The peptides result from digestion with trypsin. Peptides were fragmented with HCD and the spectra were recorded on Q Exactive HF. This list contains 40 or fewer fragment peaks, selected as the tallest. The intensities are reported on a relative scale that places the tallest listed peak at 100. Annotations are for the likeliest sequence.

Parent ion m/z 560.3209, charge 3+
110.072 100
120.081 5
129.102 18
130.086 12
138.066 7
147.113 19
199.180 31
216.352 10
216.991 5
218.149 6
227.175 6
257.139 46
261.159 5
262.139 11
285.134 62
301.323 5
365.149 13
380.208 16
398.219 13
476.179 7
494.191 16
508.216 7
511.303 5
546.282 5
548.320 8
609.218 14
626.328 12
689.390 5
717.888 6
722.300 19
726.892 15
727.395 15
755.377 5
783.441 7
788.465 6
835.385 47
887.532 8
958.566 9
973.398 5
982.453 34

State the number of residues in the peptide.
15 residues long.

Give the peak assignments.
110.072 (H immonium), 199.180 (a(2)), 147.113 (y(1)), 129.102 (y(1)-H2O), 726.892 (y(13)²⁺), 727.395 (y(13)²⁺+i), 130.086 (y(1)-NH3), 958.566 (y(9)), 887.532 (y(8)), 548.320 (y(10)²⁺), 783.441 (y(14)²⁺), 788.465 (y(7)), 218.149 (y(2)), 717.888 (y(13)-H2O²⁺), 227.175 (b(2)), 689.390 (y(6))

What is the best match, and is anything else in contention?
LIEEVHAVVTVRDAK - 99%
Another precursor seems to contribute: HFILDECDK [z=2] - 262.139 (y(2)), 285.134 (b(2)), 365.149 (y(3)), 398.219 (b(3)), 494.191 (y(4)), 511.303 (b(4)), 609.218 (y(5)), 626.328 (b(5)), 722.300 (y(6)), 835.385 (y(7)), 982.453 (y(8))